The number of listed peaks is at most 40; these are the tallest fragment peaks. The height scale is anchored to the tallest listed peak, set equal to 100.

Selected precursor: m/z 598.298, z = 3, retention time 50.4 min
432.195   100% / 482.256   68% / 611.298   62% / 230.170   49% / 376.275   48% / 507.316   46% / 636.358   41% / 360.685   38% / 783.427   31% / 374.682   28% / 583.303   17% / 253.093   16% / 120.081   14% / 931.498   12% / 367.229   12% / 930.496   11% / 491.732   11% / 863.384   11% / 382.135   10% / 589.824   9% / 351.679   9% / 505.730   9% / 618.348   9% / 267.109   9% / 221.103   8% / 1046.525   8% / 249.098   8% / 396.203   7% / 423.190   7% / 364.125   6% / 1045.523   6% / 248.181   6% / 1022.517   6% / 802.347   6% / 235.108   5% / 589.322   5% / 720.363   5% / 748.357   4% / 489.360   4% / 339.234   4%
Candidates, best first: {"(tmt)-HDEHDFFEMK(tmt)": "99%"}
Mods: a TMT 6/10/11-plex tag on the N-terminus and a TMT 6/10/11-plex tag on K10
Formula: C75[13C]8H119N17[15N]2O23S
Share of listed intensity explained: 85%
Protein's organism: Drosophila melanogaster
Peak labels:
  120.081 imm. F
  230.170 cleaved tag
  249.098 internal-EH-H2O
  253.093 internal-HD
  267.109 internal-EH
  339.234 a1
  364.125 internal-DEH-H2O
  367.229 b1
  374.682 b4(2+)
  376.275 y1
  382.135 internal-DEH
  423.190 b5-H2O(2+)
  432.195 b5(2+)
  482.256 b2
  505.730 b6(2+)
  507.316 y2
  583.303 a3
  611.298 b3
  618.348 y3-H2O
  636.358 y3
  720.363 a4
  748.357 b4
  783.427 y4
  863.384 b5
  930.496 y5
  931.498 y5 iso1
  1045.523 y6
  1046.525 y6 iso1

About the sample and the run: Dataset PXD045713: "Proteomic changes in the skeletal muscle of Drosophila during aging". Species: Drosophila melanogaster. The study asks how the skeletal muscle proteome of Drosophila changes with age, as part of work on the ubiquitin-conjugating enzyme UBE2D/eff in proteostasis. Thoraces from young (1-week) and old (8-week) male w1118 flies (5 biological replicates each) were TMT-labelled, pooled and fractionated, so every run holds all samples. Recorded for this sample: run type: fraction series; strain: w1118; material: thorax (skeletal muscle), male; mixed conditions: age 1 week and 8 weeks; fraction: 7. The proteins were cleaved with trypsin. Instrument: Orbitrap Fusion; fragmentation: HCD.